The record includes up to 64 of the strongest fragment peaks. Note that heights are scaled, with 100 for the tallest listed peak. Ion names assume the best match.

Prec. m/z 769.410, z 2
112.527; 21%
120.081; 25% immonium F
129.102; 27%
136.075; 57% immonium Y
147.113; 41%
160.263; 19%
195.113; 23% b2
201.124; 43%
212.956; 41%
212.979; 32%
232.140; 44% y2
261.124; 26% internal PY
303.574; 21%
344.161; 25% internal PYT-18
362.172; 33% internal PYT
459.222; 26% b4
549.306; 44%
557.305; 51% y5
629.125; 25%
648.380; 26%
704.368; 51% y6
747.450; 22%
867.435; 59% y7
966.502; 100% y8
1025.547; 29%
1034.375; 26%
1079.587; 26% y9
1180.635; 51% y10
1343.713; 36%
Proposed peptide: PPYTIVYFPVQ[+0.9840]GR - 0.98
Modifications: deamidation on Q11 | Share of listed intensity explained: 57% | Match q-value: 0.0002

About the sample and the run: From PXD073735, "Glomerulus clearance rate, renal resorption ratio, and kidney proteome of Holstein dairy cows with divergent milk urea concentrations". This one is from Bos taurus. Experimental condition: strain: German Holstein; material: kidney cortex and medulla; medium: total mixed ration, 15% crude protein. Protease: trypsin. The spectra were recorded on Q Exactive HF.